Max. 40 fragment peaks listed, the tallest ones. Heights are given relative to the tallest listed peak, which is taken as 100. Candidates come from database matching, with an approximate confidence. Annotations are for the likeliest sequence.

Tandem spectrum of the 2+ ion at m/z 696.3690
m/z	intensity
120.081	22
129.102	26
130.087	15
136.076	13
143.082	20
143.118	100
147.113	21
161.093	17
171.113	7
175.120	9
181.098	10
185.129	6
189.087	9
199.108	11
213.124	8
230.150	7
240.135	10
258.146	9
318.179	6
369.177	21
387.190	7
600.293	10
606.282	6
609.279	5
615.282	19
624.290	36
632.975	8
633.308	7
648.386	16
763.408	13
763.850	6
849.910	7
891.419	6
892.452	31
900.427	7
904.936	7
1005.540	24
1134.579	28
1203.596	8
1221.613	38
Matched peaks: 175.12 (y1+ +R); 648.39 (y6+); 763.41 (y7+ +D); 892.45 (y8+ +E); 1005.54 (y9+ +I); 1134.58 (y10+ +E); 1221.61 (y11+ +S); 171.11 (b1+ +[Carbamidomethyl]-I); 258.15 (b2+ +S); 387.19 (b3+ +E); 1203.60 (y11-H2O+); 240.14 (b2-H2O+); 369.18 (b3-H2O+); 143.12 (a1+); 230.15 (a2+); 143.08 (internal AA); 185.13 (internal LA); 120.08 (immonium F)
ID: [Carbamidomethyl]-ISEIEDAAFLAR
Reliability: moderate
Close rivals: none found
Observed mass: 1390.723 Da

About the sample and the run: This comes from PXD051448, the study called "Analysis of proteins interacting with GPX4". This one is from Homo sapiens. The proteins had been digested by trypsin. How were the spectra acquired? On LTQ Orbitrap, using HCD.